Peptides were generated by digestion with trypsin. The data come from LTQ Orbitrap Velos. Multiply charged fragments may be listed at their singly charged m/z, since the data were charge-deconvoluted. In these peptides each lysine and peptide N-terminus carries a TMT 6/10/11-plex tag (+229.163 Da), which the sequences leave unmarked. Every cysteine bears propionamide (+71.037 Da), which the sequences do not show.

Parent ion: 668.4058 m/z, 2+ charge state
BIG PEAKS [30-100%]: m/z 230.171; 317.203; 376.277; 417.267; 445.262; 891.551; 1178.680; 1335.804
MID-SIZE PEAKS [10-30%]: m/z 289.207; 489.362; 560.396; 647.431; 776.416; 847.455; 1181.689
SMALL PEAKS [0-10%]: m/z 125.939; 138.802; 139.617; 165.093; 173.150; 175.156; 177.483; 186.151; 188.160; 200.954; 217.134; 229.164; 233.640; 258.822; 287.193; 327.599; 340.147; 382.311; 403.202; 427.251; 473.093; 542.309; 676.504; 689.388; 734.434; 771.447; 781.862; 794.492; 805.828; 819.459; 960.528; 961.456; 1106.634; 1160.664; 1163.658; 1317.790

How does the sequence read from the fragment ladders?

Given a precursor m/z of 668.4058 and a charge of 2+, the neutral mass equals 1334.797 Da.

y fragments, read from the C-terminus, starting with one water and one proton (19.018):
y1 376.277: +357.259 = K(+229.16)
y2 489.362: +113.085 = L/I
y3 560.396: +71.034 = A
y4 647.431: +87.035 = S
y5 794.492: +147.061 = F
y6 891.551: +97.059 = P
What is left from the last y ion to MH+: 444.25 = tentatively N + T, or Q + S, after taking off the terminal +229.16, order unknown

b ladder, starting at 1.007 for a proton, read from the N-terminus:
b1 317.203: +316.196 = S with the terminal +229.16
b2 445.262: +128.059 = Q
b3 542.309: +97.047 = P
b4 689.388: +147.079 = F
b5 776.416: +87.028 = S
b6 847.455: +71.039 = A
b7 960.528: +113.073 = L/I
Last b ion to whole peptide (MH+, less water): 357.27 = K(+229.16)

The peptide comes out as SQPFSALK, calculated mass 1334.796 Da. The masses do not tell L from I, so that choice is not read from the ladders.

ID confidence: 99%
Matched peaks:
* 230.171 = tag ion
* 1335.804 = precursor
* 891.551 = y6
* 445.262 = b2
* 317.203 = b1
* 376.277 = y1
* 417.267 = a2
* 647.431 = y4
* 847.455 = b6
* 489.362 = y2
* 289.207 = a1
* 776.416 = b5
* 560.396 = y3
* 794.492 = y5
* 689.388 = b4
* 427.251 = b2-H2O
* 819.459 = a6
* 960.528 = b7
* 542.309 = b3